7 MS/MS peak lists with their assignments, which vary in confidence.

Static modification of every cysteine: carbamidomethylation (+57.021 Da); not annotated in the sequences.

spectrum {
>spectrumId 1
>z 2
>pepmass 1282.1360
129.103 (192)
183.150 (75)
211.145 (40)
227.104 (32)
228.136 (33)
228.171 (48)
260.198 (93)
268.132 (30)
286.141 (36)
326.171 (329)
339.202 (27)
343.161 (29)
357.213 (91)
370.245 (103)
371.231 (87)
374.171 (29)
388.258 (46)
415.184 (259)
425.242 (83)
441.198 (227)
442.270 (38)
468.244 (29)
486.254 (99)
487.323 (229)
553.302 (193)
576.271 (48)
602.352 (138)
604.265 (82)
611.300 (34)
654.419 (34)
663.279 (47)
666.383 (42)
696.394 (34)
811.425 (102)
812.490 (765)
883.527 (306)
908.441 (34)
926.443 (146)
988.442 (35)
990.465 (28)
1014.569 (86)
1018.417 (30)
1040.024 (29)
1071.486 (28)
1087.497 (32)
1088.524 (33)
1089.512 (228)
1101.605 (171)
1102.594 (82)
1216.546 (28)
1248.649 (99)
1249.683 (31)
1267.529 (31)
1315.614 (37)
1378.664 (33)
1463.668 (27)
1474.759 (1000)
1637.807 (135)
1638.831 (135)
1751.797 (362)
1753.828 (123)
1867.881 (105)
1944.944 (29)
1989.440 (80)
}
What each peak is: 129.10 (y1-H2O); 211.15 (b2-NH3); 227.10 (internal EP); 228.14 (internal VQ); 228.17 (b2); 260.20 (y2); 326.17 (internal PLD); 339.20 (b3-H2O); 343.16 (internal DVQ); 357.21 (b3); 370.25 (y3-H2O); 371.23 (y3-NH3); 374.17 (internal PEF); 388.26 (y3); 425.24 (internal PLDV); 441.20 (internal PLDD); 468.24 (b4-H2O); 486.25 (b4); 487.32 (y4); 553.30 (internal PLDVQ); 602.35 (y5); 604.27 (internal PLDDY); 663.28 (internal PEFSMA); 666.38 (internal PLDVQI); 696.39 (b6); 811.43 (b7); 812.49 (y7); 883.53 (y8); 908.44 (b8-H2O); 926.44 (b8); 1014.57 (y9); 1071.49 (b9-H2O); 1088.52 (b19^2+); 1089.51 (b9); 1101.61 (y10); 1248.65 (y11); 1315.61 (b11); 1474.76 (y13); 1637.81 (y14); 1751.80 (b15); 1867.88 (y16)
Peptide call: VKEEPLDDYPEFSMAPLDVQIK - 99%

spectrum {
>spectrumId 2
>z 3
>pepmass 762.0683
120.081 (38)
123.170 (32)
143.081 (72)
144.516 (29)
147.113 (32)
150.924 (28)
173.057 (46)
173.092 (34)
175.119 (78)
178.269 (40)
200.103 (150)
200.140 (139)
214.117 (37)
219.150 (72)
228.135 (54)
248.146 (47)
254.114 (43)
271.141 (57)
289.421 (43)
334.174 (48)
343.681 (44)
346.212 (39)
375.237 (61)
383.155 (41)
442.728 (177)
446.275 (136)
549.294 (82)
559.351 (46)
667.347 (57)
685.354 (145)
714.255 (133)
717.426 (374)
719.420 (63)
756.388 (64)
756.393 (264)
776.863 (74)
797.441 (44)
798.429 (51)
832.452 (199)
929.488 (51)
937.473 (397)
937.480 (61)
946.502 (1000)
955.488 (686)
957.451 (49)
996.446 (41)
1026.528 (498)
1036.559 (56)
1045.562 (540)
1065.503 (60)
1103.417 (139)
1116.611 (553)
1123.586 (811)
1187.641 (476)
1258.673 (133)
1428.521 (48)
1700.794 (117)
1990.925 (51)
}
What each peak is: 143.08 (internal AA); 173.06 (internal DG); 173.09 (internal TA); 175.12 (y1); 200.10 (b2); 214.12 (internal VN); 254.11 (b3-NH3); 271.14 (b3); 375.24 (y3); 383.16 (b4-NH3); 446.28 (y4); 559.35 (y5); 667.35 (b7-H2O); 685.35 (b7); 717.43 (y7); 756.39 (b8); 756.39 (precursor-NH3^3+); 832.45 (y8); 937.47 (b10-H2O); 946.50 (y9); 955.49 (b10); 1026.53 (b11); 1045.56 (y10); 1116.61 (y11); 1187.64 (y12); 1258.67 (y13)
Peptide call: QAAELTAAQAAAAAVNDGTLASLR - 99%

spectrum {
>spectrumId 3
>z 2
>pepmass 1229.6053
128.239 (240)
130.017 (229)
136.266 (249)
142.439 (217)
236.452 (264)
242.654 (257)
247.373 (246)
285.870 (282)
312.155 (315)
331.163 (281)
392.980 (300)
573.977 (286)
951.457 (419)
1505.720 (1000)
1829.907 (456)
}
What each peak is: 312.16 (b3-H2O); 951.46 (y7); 1505.72 (y13); 1829.91 (y16)
Peptide call: LSELDAPINPASGELYTVYYDK - 60%

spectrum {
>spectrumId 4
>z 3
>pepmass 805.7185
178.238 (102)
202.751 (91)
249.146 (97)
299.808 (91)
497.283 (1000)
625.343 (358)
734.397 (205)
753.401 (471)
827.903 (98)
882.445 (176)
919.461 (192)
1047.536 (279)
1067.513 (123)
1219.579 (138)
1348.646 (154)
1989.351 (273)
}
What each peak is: 249.15 (y4^2+); 497.28 (y4); 625.34 (y6); 734.40 (b7); 753.40 (y8); 882.45 (y9); 1047.54 (b11); 1219.58 (b13)
Peptide call: RGPPPTQGGAQGDEGQEGAGAPPQR - 90%

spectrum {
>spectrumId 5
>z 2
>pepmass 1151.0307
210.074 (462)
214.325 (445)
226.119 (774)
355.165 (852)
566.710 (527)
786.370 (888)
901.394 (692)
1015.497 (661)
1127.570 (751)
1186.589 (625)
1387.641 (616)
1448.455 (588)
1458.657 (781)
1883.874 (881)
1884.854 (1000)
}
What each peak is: 226.12 (internal PQ); 355.17 (internal PQE); 786.37 (y8); 901.39 (y9); 1127.57 (y11); 1387.64 (y13); 1458.66 (y14); 1883.87 (y18)
Peptide call: SGATTPQEAAEMLLDFSSSSGSK - 90%

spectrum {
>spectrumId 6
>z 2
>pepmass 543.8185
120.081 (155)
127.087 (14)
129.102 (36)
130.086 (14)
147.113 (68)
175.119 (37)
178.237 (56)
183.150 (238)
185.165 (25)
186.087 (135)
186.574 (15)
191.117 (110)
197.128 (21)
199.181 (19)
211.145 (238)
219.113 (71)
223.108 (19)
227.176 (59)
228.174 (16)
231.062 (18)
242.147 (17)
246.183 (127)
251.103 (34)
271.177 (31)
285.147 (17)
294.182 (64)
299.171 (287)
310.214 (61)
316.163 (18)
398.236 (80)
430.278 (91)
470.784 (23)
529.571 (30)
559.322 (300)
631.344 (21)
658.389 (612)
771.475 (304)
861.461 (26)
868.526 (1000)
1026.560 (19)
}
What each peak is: 120.08 (F immonium); 175.12 (y1); 183.15 (internal PL-CO); 191.12 (a2); 211.15 (internal PL); 219.11 (b2); 271.18 (y2-NH3); 310.21 (internal PLV); 316.16 (b3); 430.28 (y4); 559.32 (y5); 658.39 (y6); 771.48 (y7); 868.53 (y8)
Peptide call: FAPLVEAAIR - 99%

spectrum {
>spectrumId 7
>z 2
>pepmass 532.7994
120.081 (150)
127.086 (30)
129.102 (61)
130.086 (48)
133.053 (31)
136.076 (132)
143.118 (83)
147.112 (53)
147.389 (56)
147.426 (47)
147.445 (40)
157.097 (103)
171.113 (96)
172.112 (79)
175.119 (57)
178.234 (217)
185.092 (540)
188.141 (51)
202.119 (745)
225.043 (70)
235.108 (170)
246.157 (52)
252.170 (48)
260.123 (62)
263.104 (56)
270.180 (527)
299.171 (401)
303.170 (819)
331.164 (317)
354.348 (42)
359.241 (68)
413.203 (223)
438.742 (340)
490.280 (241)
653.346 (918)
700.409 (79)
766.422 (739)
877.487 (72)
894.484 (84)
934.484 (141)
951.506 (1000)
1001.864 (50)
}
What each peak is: 136.08 (Y immonium); 143.12 (a2); 171.11 (b2); 175.12 (y1); 246.16 (y2); 299.17 (b3); 359.24 (y3); 490.28 (y4); 653.35 (y5); 766.42 (y6); 894.48 (y7); 934.48 (y8-NH3); 951.51 (y8)
Peptide call: IGQLYMIAR - 99%

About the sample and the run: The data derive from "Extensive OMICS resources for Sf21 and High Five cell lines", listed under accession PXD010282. Organisms in this study: Spodoptera frugiperda and Trichoplusia ni. Enzymatic digestion was performed using trypsin. Note that fragments of known charge are reported as if singly charged.